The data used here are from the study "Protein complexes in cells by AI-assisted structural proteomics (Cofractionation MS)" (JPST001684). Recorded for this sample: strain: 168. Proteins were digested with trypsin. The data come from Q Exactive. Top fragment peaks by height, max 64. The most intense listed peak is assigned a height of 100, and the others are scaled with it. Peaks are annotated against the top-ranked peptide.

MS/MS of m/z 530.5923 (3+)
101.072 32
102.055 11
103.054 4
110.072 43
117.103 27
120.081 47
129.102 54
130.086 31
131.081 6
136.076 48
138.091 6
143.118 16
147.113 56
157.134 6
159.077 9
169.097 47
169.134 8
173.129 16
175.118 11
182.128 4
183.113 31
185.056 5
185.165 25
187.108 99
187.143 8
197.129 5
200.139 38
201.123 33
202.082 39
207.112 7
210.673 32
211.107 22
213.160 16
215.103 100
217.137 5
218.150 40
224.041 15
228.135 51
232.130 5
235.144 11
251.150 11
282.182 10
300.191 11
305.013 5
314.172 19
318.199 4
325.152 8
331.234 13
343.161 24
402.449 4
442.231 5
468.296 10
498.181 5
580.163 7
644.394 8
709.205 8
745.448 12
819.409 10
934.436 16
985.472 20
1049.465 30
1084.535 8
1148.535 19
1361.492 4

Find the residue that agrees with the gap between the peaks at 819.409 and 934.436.
For a gap of 115.027, the match is aspartate (D), with residue mass 115.027.

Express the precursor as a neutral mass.
The expression (m/z − 1.00728) × 3 evaluates to 1588.755 Da.

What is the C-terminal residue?
K, lysine.

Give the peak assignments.
ion	m/z
Q immonium	101.072
H immonium	110.072
F immonium	120.081
y1-H2O	129.102
y1-NH3	130.086
y1	147.113
a2	187.108
y2-H2O	200.139
y2-NH3	201.123
b2	215.103
y2	218.150
internal-VQ	228.135
internal-HI	251.150
b3	314.172
y3	331.234
internal-DVQ	343.161
b4	442.231
y4	468.296
y7	819.409
y8	934.436
y9-CH4SO	985.472
y9	1049.465
y10	1148.535

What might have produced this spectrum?
VDVQVDDGFM[+15.9949]HIAK [99%]